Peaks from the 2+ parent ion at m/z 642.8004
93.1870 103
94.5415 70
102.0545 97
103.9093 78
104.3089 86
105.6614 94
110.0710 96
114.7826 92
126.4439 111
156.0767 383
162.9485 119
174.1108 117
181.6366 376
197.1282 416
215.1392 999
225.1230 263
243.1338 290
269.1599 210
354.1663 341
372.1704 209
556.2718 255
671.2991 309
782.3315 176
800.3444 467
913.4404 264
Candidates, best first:
1. EIELEDGETIH, almost certain, 99%
PTMs: none
Monoisotopic mass: 1283.5881 Da
Precursor error: -1.5 ppm
Residues whose order the peaks leave open: E1-I2, E3-L4, G7-T9
Annotated peaks: 215.14 (a2), 800.34 (y7), 156.08 (y1), 354.17 (b3-H2O), 671.30 (y6), 243.13 (b2), 225.12 (b2-H2O), 556.27 (y5), 269.16 (y2), 782.33 (y7-H2O), 102.05 (a1), 110.07 (imm. H)

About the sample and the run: This one is from Arabidopsis thaliana. Sample details: genotype: DCS1 overexpression (YFP tag); treatment: immunoprecipitation bait DCS1 (YFP tag). Proteolysis was carried out with trypsin. Precursors were fragmented using HCD; instrument: Orbitrap Fusion.